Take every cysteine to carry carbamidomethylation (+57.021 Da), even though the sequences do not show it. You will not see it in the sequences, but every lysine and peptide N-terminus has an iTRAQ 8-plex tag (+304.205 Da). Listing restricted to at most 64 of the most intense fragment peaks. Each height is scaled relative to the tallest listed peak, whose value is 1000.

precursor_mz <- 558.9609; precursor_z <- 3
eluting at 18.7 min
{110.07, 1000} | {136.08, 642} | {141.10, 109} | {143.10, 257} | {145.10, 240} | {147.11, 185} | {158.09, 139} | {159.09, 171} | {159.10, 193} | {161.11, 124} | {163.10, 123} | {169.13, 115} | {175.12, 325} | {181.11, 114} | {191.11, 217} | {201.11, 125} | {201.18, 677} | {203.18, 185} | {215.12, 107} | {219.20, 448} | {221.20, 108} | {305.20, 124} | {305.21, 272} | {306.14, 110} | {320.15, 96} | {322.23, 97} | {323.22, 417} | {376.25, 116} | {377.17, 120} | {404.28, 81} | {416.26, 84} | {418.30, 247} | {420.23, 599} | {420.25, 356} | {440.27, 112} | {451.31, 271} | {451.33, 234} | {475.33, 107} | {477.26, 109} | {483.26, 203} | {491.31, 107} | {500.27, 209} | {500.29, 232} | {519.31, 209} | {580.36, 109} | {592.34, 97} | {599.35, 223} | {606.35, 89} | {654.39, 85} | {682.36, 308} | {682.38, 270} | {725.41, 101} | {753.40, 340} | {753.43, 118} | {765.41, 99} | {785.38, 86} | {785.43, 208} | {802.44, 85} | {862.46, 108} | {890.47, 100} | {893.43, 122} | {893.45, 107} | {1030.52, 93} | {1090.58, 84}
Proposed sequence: DVYAHWVPVER
ID confidence: secure, 99%
Formula: C71[13C]7H115N20[15N]O20
Calculated monoisotopic mass: 1673.8832 Da
Precursor error: -13.3 ppm
Explained intensity: 38%
Source protein: UDP-glucose 6-dehydrogenase (Ahy_A05g024206, A0A445D5C7)
Residues: 193-203
Protein's organism: Arachis hypogaea
Measured neutral mass: 1673.861 Da
Matched peaks: {"imm(H)": 110.07, "imm(Y)": 136.08, "y1-NH3": 158.09, "imm(W)": 159.09, "y1": 175.12, "b1": 420.23, "y4-NH3": 483.26, "a2": 491.31, "y4": 500.29, "b2": 519.31, "y5": 599.35, "b3": 682.38, "a4": 725.41, "b4": 753.40, "y6": 785.43, "b5": 890.47}

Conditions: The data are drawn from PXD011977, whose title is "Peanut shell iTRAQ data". The sample derives from Arachis hypogaea. Sample conditions: run type: fraction series; material: shell; extract: high-pH reversed-phase peptide fraction; itraq channels: mixed treatment conditions. Proteins were proteolysed with trypsin. The instrument used was TripleTOF 5600.